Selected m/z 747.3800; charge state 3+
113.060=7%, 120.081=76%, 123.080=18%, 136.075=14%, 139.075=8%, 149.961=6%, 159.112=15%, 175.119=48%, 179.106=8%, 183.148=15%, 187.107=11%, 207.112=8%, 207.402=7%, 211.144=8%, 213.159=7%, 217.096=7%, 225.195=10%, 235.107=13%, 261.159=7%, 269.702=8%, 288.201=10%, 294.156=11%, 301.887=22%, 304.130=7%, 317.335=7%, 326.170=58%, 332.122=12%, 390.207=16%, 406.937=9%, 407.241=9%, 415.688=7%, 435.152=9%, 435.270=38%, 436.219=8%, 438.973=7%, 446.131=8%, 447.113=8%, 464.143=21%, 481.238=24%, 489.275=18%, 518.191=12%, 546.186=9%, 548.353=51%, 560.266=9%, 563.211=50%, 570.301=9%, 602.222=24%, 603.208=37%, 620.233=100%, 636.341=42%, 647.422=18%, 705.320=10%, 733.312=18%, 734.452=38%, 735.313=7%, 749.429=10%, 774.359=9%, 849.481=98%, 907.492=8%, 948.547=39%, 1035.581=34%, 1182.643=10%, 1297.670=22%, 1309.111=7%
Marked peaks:
620.23,b6
849.48,y7
120.08,imm F
326.17,PLD internal
548.35,y4
563.21,b5
175.12,y1
948.55,y8
435.27,y3
734.45,y6
603.21,b6-NH3
1035.58,y9
602.22,b6-H2O
1297.67,y11
464.14,b4
733.31,b7
647.42,y5
183.15,LP-CO internal
159.11,SV-CO internal
235.11,FS internal
187.11,SV internal
1182.64,y10
288.20,y2
705.32,a7
546.19,b5-NH3
560.27,PLDFS internal
435.15,PSC[Trioxidation]V internal
211.14,LP internal
447.11,b4-NH3
446.13,b4-H2O
207.11,FS-CO internal
213.16,VL internal
261.16,LF internal
217.10,FS-H2O internal
Top candidate: QPSC[Trioxidation]VGLPLDFSVDSVLFLR
Estimated confidence: very likely
Other candidates: none in contention
Modifications: trioxidation on C4
Error: -0.6 ppm
Intensity explained: 73%
Backbone bonds with an ion: 15 of 19
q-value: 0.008
Taxon: Stylophora pistillata
Precursor neutral mass: 2239.118 Da
Residues the ladder does not order: Q1-C4, P8-L9

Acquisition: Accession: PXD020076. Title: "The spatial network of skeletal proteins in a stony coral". The sample was obtained from Stylophora pistillata. Sample details: material: skeleton (cleaned skeletal powder); treatment: BS3 cross-linking; extract: EDTA-insoluble skeletal organic matrix. Digested with trypsin. The spectra were recorded on Q Exactive HF.